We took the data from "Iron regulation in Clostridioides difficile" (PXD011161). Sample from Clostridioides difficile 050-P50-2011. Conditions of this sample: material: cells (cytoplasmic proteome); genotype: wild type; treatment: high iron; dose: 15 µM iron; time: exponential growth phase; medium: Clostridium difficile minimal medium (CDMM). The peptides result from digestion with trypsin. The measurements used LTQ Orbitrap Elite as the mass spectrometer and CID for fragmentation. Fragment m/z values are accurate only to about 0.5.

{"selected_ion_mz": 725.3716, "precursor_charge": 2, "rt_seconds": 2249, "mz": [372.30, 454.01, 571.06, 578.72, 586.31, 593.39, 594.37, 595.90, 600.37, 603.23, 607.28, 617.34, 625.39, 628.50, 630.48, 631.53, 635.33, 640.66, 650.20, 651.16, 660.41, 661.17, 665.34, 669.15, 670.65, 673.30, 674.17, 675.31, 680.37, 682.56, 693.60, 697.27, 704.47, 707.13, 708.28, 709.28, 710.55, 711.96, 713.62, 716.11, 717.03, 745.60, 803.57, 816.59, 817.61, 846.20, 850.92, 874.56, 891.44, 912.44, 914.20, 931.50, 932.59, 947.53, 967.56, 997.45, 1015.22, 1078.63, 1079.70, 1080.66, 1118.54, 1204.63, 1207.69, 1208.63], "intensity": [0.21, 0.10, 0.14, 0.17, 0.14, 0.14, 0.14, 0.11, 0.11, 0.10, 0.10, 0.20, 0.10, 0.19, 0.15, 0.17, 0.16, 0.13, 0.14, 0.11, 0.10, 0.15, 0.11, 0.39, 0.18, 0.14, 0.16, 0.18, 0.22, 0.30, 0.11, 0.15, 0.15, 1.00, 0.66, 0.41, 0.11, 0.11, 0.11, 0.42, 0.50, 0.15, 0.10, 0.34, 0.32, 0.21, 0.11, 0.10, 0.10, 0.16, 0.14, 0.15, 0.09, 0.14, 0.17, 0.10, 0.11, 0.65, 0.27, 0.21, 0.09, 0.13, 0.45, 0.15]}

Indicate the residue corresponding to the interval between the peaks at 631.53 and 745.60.
Gap 114.07: asparagine (N), residue mass 114.04.

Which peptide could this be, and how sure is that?
NKEFDANSINAVK
Probability correct: 99%

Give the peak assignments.
1078.63 y10
1207.69 y11
716.11 parent-H2O 2+
816.59 y8
1079.70 y10 M+1
372.30 b3
617.34 b5-NH3
631.53 y6
1208.63 y11 M+1
931.50 y9
745.60 y7
1204.63 b11
932.59 y9 M+1

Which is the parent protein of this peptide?
PTS system mannose-specific EIID component (manZ_1, A0A031WG19), residues 100 to 112 (shared; other genes: 1).

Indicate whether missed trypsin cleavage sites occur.
The count is 1, after K2.